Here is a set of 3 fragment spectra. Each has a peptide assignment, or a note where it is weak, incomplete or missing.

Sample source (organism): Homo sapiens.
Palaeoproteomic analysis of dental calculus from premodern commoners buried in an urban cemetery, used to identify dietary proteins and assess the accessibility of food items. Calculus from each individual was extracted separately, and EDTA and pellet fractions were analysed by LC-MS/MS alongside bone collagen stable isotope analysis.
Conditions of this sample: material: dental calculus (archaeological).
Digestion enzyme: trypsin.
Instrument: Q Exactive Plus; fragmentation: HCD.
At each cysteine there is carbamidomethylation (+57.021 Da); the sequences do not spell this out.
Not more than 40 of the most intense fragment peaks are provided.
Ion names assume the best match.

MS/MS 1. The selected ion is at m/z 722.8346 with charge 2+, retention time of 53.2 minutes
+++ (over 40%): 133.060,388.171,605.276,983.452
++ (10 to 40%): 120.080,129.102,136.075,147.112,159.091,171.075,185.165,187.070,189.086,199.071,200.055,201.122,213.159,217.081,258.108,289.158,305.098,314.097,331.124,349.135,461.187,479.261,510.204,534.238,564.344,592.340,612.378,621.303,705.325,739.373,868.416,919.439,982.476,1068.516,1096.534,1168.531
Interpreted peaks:
| m/z | ion |
|---|---|
| 133.06 | y1 +N |
| 349.14 | y3 +DT |
| 213.16 | b2 +VI |
| 479.26 | b4 +EH |
| 592.34 | b5 +I |
| 739.37 | b6 +M(ox) |
| 868.42 | b7 +E |
| 983.45 | b8 +D |
| 1096.53 | b9 +L |
| 217.08 | y2-NH3 |
| 331.12 | y3-H2O |
| 185.17 | a2 |
Proposed peptide: VIEHIM(ox)EDLDTN
Conf.: near certain, 99%
Elemental formula: C60H97N15O24S | Matched intensity: 39% | Taxon: Homo sapiens

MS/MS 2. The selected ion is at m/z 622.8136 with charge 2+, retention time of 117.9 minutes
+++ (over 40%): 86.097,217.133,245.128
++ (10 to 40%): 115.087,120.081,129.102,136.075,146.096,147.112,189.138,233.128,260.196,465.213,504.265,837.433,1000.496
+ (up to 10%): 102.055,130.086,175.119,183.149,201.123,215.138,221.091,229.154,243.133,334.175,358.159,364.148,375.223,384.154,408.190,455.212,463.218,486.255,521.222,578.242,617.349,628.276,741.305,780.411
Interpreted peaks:
| m/z | ion |
|---|---|
| 147.11 | y1 +K |
| 260.20 | y2 +L |
| 375.22 | y3 +D |
| 504.27 | y4 +E |
| 617.35 | y5 +I |
| 780.41 | y6 +Y |
| 837.43 | y7 +G |
| 1000.50 | y8 +Y |
| 245.13 | b2 +(+26)-FA |
| 408.19 | b3 +Y |
| 465.21 | b4 +G |
| 628.28 | b5 +Y |
| 129.10 | y1-H2O |
| 130.09 | y1-NH3 |
| 486.26 | y4-H2O |
| 146.10 | a1 |
| 217.13 | a2 |
| 215.14 | internal-IE-CO |
| 221.09 | internal-YG |
| 243.13 | internal-IE |
| 334.18 | internal-GYI |
| 358.16 | internal-IED |
| 384.15 | internal-YGY |
| 463.22 | internal-GYIE |
| 521.22 | internal-YIED |
| 86.10 | imm(L/I) |
| 102.06 | imm(E) |
| 120.08 | imm(F) |
| 136.08 | imm(Y) |
Proposed peptide: (+26)-FAYGYIEDLK
Conf.: very likely, 85%
Matched intensity: 87% | Taxon: Homo sapiens

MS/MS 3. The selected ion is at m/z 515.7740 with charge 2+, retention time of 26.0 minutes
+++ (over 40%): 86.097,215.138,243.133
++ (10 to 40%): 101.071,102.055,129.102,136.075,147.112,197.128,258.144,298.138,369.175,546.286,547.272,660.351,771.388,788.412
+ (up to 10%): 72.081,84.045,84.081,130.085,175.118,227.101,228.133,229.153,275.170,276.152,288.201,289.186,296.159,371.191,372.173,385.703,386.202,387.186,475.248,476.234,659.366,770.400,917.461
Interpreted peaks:
| m/z | ion |
|---|---|
| 147.11 | y1 +K |
| 275.17 | y2 +Q |
| 475.25 | y4 +AE |
| 546.29 | y5 +A |
| 659.37 | y6 +I |
| 788.41 | y7 +Q(deam) |
| 917.46 | y8 +E |
| 243.13 | b2 +LE |
| 372.17 | b3 +Q(deam) |
| 129.10 | y1-H2O |
| 130.09 | y1-NH3 |
| 258.14 | y2-NH3 |
| 386.20 | y3-H2O |
| 387.19 | y3-NH3 |
| 770.40 | y7-H2O |
| 771.39 | y7-NH3 |
| 385.70 | y7-H2O++ |
| 215.14 | a2 |
| 84.05 | imm(E-H2O) |
| 84.08 | imm(K-NH3) |
| 86.10 | imm(L/I) |
| 101.07 | imm(Q) |
| 102.06 | imm(E) |
Proposed peptide: LEQ(deam)IAAEQK
Conf.: toss-up, 50%
Lower-ranked matches: LEQIAAEQ(deam)K - toss-up, 40%
Too few site-determining ions to place the modification firmly.
Taxon: Homo sapiens